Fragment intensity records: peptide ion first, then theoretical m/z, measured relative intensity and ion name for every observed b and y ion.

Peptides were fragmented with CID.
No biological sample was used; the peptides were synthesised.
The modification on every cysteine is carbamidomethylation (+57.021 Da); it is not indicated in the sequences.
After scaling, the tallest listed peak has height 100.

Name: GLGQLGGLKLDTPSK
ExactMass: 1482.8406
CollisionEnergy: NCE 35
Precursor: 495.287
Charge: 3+
mz_array: [171.113, 432.245, 469.277, 508.293, 564.835, 628.864, 657.375, 660.356]
intensity_array: [3, 1, 2, 4, 6, 3, 100, 2]
ion: ["b2", "y4", "b5", "y10^2", "y11^2", "y12^2", "y13^2", "y6"]

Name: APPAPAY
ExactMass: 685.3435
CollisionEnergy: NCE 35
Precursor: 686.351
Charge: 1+
mz_array: [253.118, 266.150, 337.187, 350.171, 421.208, 434.240, 505.277, 518.261, 615.314]
intensity_array: [2, 15, 64, 100, 2, 7, 49, 54, 37]
ion: ["y2", "b3", "b4", "y3", "y4", "b5", "b6", "y5", "y6"]

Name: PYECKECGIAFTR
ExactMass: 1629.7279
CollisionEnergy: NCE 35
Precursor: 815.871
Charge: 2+
mz_array: [261.123, 276.167, 390.166, 423.235, 477.229, 494.272, 512.697, 541.277, 550.197, 569.239, 604.757, 607.356, 621.292, 664.378, 678.292, 685.813, 767.345, 807.334, 824.408, 953.451, 967.365, 1024.386, 1081.546, 1137.470, 1208.507, 1241.577, 1355.576, 1370.619, 1456.624, 1533.682]
intensity_array: [8, 9, 20, 18, 1, 44, 2, 5, 18, 1, 1, 7, 28, 28, 28, 32, 47, 24, 56, 100, 9, 6, 38, 27, 14, 61, 11, 18, 9, 2]
ion: ["b2", "y2", "b3", "y3", "y8^2", "y4", "b8^2", "y9^2", "b4", "b9^2", "b10^2", "y5", "y10^2", "y6", "b5", "y11^2", "y12^2", "b6", "y7", "y8", "b7", "b8", "y9", "b9", "b10", "y10", "b11", "y11", "b12", "y12"]

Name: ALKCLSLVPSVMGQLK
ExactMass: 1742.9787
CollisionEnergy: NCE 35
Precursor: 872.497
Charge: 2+
mz_array: [313.223, 388.255, 443.265, 445.277, 473.254, 479.773, 535.307, 536.315, 576.317, 579.831, 584.842, 586.338, 636.373, 650.362, 673.370, 675.386, 716.389, 742.902, 762.418, 780.436, 786.454, 799.444, 836.978, 859.471, 885.523, 958.539, 982.575, 1071.623, 1158.655, 1168.676, 1271.739, 1299.716, 1431.770, 1484.796, 1597.880]
intensity_array: [1, 2, 1, 2, 7, 1, 2, 2, 6, 1, 2, 8, 1, 1, 5, 3, 2, 3, 6, 20, 18, 6, 9, 100, 31, 34, 3, 12, 23, 4, 11, 4, 8, 3, 3]
ion: ["b3", "y3", "b8^2", "y4", "b4", "y9^2", "b10^2", "y10^2", "y5", "y11^2", "b11^2", "b5", "y12^2", "b12^2", "b6", "y6", "y13^2", "b14^2", "y7", "y14^2", "b7", "b15^2", "y15^2", "y8", "b8", "y9", "b9", "y10", "y11", "b11", "y12", "b12", "y13", "b14", "b15"]

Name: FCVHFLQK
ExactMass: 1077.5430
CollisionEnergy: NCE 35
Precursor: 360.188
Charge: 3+
mz_array: [147.113, 268.166, 272.620, 275.171, 308.106, 336.695, 346.155, 386.229, 388.255, 402.697, 407.175, 466.245, 466.726, 535.324, 544.234, 672.383, 804.386]
intensity_array: [6, 10, 17, 3, 17, 11, 5, 100, 16, 3, 2, 78, 63, 24, 11, 6, 3]
ion: ["y1", "y4^2", "b4^2", "y2", "b2", "y5^2", "b5^2", "y6^2", "y3", "b6^2", "b3", "y7^2", "b7^2", "y4", "b4", "y5", "b6"]

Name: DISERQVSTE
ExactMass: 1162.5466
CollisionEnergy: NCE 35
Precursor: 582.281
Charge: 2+
mz_array: [229.118, 249.108, 301.151, 316.150, 336.140, 414.714, 435.209, 445.193, 458.230, 468.225, 508.754, 524.767, 563.267, 601.294, 719.368, 729.353, 828.421, 848.411, 915.453, 935.443, 1016.501]
intensity_array: [5, 16, 3, 2, 26, 2, 5, 1, 3, 25, 30, 3, 5, 5, 8, 11, 100, 5, 34, 27, 24]
ion: ["b2", "y2", "b5^2", "b3", "y3", "b7^2", "y4", "b4", "b8^2", "y8^2", "b9^2", "y9^2", "y5", "b5", "y6", "b6", "b7", "y7", "b8", "y8", "b9"]

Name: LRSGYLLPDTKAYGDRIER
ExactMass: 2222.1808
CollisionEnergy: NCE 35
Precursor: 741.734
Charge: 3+
mz_array: [270.192, 287.177, 357.224, 417.246, 454.733, 490.251, 554.299, 573.347, 577.309, 604.823, 622.854, 658.372, 662.336, 688.374, 690.393, 710.863, 767.405, 768.414, 803.477, 823.947, 825.928, 900.530, 903.979, 905.478, 908.458, 933.989, 960.521, 977.505, 979.496, 1015.557, 1025.042, 1116.605, 1244.700, 1650.849]
intensity_array: [3, 19, 1, 4, 3, 5, 4, 7, 3, 100, 1, 4, 3, 2, 10, 10, 9, 3, 22, 4, 5, 2, 3, 4, 2, 11, 4, 50, 3, 55, 64, 3, 2, 8]
ion: ["b2", "y4^2", "b3", "y3", "y7^2", "y8^2", "y9^2", "y4", "b5", "y10^2", "b11^2", "b12^2", "y11^2", "y5", "b6", "y12^2", "y13^2", "b14^2", "b7", "y14^2", "b15^2", "b8", "b16^2", "y15^2", "y7", "y16^2", "b17^2", "y17^2", "y8", "b9", "b18^2", "b10", "b11", "b15"]

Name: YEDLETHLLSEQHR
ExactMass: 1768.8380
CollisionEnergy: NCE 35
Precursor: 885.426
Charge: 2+
mz_array: [293.113, 312.178, 408.140, 440.236, 441.743, 510.273, 521.224, 560.797, 569.279, 625.318, 650.267, 656.311, 681.860, 739.373, 751.314, 769.395, 798.370, 803.895, 888.373, 1001.457, 1019.538, 1114.542, 1120.586, 1201.573, 1249.628, 1330.616, 1362.712, 1458.675, 1477.739, 1595.734]
intensity_array: [4, 6, 16, 25, 5, 5, 4, 10, 17, 6, 6, 90, 50, 51, 9, 100, 1, 4, 4, 52, 65, 48, 66, 8, 23, 11, 2, 7, 3, 12]
ion: ["b2", "y2", "b3", "y3", "y7^2", "y8^2", "b4", "y9^2", "y4", "y10^2", "b5", "y5", "y11^2", "y12^2", "b6", "y6", "b13^2", "y13^2", "b7", "b8", "y8", "b9", "y9", "b10", "y10", "b11", "y11", "b12", "y12", "b13"]

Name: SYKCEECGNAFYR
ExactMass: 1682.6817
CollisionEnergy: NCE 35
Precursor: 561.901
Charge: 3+
mz_array: [175.119, 243.129, 251.103, 270.118, 278.648, 334.639, 335.669, 338.182, 364.180, 379.198, 399.160, 444.195, 479.176, 485.251, 507.686, 508.716, 539.228, 556.288, 573.238, 600.226, 653.253, 668.271, 670.331, 673.761, 717.300, 727.352, 755.292, 797.313, 798.832, 887.383, 957.344, 1014.366]
intensity_array: [9, 2, 16, 1, 3, 2, 6, 23, 2, 5, 22, 33, 31, 72, 16, 18, 11, 76, 2, 46, 19, 13, 22, 4, 100, 42, 4, 21, 12, 18, 4, 3]
ion: ["y1", "y3^2", "b2", "b4^2", "y4^2", "b5^2", "y5^2", "y2", "y6^2", "b3", "b6^2", "y7^2", "b7^2", "y3", "b8^2", "y8^2", "b4", "y4", "y9^2", "b10^2", "y10^2", "b5", "y5", "b11^2", "y11^2", "y6", "b12^2", "b6", "y12^2", "y7", "b7", "b8"]

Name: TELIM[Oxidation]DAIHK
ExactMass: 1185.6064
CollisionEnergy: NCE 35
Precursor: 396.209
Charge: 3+
mz_array: [147.113, 199.132, 231.098, 234.650, 284.172, 344.182, 365.681, 422.223, 457.266, 468.293, 478.765, 520.758, 543.287, 583.320, 719.328, 730.355]
intensity_array: [2, 4, 24, 4, 2, 3, 5, 18, 2, 2, 100, 1, 11, 4, 2, 6]
ion: ["y1", "y3^2", "b2", "y4^2", "y2", "b3", "y6^2", "y7^2", "b4", "y4", "y8^2", "b9^2", "y9^2", "y5", "b6", "y6"]

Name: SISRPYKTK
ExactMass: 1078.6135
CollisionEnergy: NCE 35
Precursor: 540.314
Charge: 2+
mz_array: [201.123, 248.160, 376.255, 396.740, 416.737, 440.256, 444.257, 467.261, 496.798, 636.372, 704.373, 792.473, 832.468, 879.505, 933.515]
intensity_array: [5, 17, 4, 1, 4, 6, 18, 49, 11, 10, 11, 2, 100, 15, 35]
ion: ["b2", "y2", "y3", "y6^2", "b7^2", "y7^2", "b4", "b8^2", "y8^2", "y5", "b6", "y6", "b7", "y7", "b8"]